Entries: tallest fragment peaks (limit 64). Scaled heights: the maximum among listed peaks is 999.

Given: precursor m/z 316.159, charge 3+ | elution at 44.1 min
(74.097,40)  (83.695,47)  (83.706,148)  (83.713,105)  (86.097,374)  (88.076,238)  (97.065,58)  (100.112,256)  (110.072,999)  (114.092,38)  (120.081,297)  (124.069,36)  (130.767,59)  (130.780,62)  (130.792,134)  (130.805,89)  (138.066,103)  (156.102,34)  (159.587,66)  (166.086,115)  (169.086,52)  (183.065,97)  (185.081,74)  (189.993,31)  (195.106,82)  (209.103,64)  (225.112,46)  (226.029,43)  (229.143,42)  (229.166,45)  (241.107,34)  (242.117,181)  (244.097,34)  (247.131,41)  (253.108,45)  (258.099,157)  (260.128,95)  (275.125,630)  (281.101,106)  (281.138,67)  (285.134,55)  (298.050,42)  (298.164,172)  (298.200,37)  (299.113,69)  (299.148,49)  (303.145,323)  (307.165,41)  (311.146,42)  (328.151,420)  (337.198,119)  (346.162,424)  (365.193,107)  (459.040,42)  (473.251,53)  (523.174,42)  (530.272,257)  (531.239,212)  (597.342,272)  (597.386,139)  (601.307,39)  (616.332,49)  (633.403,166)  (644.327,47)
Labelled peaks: 166.086 [y(1) +F] | 303.145 [y(2) +H] | 473.251 [y(4) +GL] | 530.272 [y(5) +G] | 601.307 [y(6) +A] | 275.125 [b(2) +HH] | 138.066 [b(2)++] | 346.162 [b(3) +A] | 209.103 [b(4)++ +A] | 531.239 [b(6) +GG] | 644.327 [b(7) +L] | 285.134 [y(2)-H2O] | 328.151 [b(3)-H2O] | 247.131 [a(2)] | 616.332 [a(7)] | 365.193 [int GGLH] | 86.097 [imm(L/I)] | 110.072 [imm(H)] | 120.081 [imm(F)]
Best hit: HHAAGGLHF (secure, 99%)
Chemical formula: C43H59N15O10; Theoretical neutral mass: 945.4569 Da; Intensity explained: 54%; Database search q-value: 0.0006; Protein match: Transcription factor Maf (MAF, O75444); Organism: Homo sapiens; Precursor neutral mass: 945.455 Da; Order not shown by the fragments: none

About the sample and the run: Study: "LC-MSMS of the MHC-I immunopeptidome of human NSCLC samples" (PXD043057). The analysed material came from Homo sapiens. Sample conditions: material: lung tumor tissue; clinical group: non-small cell lung carcinoma; extract: MHC class I immunoprecipitation (W6/32), eluted peptides. Peptides analyzed as is, no protease digest. The mass spectrometer was orbitrap.